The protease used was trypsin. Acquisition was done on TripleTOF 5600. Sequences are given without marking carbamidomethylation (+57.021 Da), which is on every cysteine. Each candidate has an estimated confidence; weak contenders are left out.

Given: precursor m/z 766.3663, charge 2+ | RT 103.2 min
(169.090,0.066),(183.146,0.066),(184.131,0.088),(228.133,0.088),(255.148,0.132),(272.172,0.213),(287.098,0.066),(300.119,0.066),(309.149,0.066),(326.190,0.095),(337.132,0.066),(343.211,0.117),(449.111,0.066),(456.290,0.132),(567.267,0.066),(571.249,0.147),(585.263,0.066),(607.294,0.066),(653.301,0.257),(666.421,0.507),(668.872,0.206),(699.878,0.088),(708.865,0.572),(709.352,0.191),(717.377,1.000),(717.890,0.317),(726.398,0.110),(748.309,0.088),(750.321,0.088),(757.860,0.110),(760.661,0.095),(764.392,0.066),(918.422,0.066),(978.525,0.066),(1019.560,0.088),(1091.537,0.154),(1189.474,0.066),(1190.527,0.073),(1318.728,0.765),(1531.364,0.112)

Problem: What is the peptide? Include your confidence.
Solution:
  DPSRDQS(ph)PLLAPR (prob. 0.99)

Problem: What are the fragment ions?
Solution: y2 +PR 272.172, y3 +A 343.211, y4 +L 456.290, y6 +PL 666.421, y12++ 708.865, b3 +DPS 300.119, b5 +RD 571.249, y2-NH3 255.148, y9-H3PO4 978.525, y12-H3PO4 1318.728, b10-H3PO4 1091.537, prec-H3PO4++ 717.377, prec-NH3++ 757.860

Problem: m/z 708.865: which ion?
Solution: The signal at m/z 708.865 is annotated y12++: the last 12 residues (PSRDQSPLLAPR), charge 2+.